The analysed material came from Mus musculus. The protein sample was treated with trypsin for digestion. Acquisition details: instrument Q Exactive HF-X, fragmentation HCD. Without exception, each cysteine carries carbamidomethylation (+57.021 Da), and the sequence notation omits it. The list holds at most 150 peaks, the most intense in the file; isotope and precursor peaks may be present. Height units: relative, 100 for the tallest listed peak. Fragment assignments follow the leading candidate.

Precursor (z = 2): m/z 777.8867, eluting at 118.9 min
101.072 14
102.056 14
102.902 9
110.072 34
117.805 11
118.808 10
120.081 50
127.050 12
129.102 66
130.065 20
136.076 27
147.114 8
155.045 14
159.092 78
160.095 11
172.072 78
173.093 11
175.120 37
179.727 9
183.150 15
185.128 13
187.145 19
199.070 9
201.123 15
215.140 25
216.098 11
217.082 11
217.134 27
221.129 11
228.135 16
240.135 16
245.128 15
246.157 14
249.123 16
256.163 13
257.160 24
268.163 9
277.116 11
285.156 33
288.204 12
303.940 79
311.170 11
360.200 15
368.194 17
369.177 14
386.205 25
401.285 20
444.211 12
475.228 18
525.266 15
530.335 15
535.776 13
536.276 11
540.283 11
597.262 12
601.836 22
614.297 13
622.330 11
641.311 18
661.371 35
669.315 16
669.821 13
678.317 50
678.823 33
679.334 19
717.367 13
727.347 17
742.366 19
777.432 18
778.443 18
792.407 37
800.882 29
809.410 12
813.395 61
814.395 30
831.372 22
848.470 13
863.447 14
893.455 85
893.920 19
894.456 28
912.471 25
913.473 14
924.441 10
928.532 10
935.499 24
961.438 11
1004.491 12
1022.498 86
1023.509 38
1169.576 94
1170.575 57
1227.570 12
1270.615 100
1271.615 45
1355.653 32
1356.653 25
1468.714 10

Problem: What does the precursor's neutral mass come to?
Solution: From (m/z − 1.00728) × 2 we get 1553.759 Da.

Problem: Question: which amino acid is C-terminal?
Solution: Arginine (R)

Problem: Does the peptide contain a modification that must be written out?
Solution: None to report.

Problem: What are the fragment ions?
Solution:
- 102.06: E immonium
- 120.08: F immonium
- 155.05: b2-NH3
- 172.07: b2
- 175.12: y1
- 257.16: a3
- 285.16: b3
- 288.20: y2
- 368.19: b4-H2O
- 369.18: b4-NH3
- 386.21: b4
- 401.29: y3
- 530.34: y4
- 661.37: y5
- 792.41: y6
- 893.46: y7
- 894.46: y7 13C
- 1004.49: y8-H2O
- 1022.50: y8
- 1023.51: y8 13C
- 1169.58: y9
- 1170.58: y9 13C
- 1270.62: y10
- 1271.62: y10 13C

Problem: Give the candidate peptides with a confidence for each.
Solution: GNITFETMMEILR (prob. 99%)